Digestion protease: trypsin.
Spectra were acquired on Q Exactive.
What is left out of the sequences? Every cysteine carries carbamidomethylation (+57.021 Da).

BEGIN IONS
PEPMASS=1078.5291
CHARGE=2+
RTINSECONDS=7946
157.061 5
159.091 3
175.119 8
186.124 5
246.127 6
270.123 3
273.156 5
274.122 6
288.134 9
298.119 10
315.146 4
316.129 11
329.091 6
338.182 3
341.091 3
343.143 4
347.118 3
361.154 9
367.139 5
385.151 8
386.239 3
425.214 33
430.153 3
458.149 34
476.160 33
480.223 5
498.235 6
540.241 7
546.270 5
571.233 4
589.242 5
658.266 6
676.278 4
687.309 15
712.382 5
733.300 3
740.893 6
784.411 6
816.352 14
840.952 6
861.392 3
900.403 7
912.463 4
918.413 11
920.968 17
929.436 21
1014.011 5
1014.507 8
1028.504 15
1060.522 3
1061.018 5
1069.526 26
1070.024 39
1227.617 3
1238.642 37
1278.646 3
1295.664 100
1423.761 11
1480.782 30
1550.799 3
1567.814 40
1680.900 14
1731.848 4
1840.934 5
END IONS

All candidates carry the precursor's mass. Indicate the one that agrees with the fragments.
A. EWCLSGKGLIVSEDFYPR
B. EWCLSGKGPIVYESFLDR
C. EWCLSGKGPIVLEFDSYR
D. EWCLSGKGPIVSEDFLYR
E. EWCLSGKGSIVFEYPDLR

Option C, EWCLSGKGPIVLEFDSYR.

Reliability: 0.99
Fragment ions:
175.119 y_1+
338.182 y_2+
425.214 y_3+
540.241 y_4+
687.309 y_5+
816.352 y_6+
929.436 y_7+
1028.504 y_8+
1238.642 y_10+
1295.664 y_11+
1423.761 y_12+
712.382 y_12++
1480.782 y_13+
740.893 y_13++
1567.814 y_14+
784.411 y_14++
1680.900 y_15+
840.952 y_15++
1840.934 y_16+
920.968 y_16++
1014.011 y_17++
316.129 b_2+
476.160 b_3+
589.242 b_4+
676.278 b_5+
733.300 b_6+
861.392 b_7+
918.413 b_8+
1227.617 b_11+
1731.848 b_15+
1278.646 y_11-NH3+
298.119 b_2-H2O+
458.149 b_3-H2O+
571.233 b_4-H2O+
658.266 b_5-H2O+
900.403 b_8-H2O+
288.134 a_2+
1069.526 precursor-H2O++
1070.024 precursor-NH3++
186.124 int. GK
246.127 int. CL-CO
273.156 int. SGK
274.122 int. CL
343.143 int. CLS-H2O
347.118 int. WC
361.154 int. CLS
386.239 int. LSGK
159.091 immonium W
1014.507 y_17++ 13C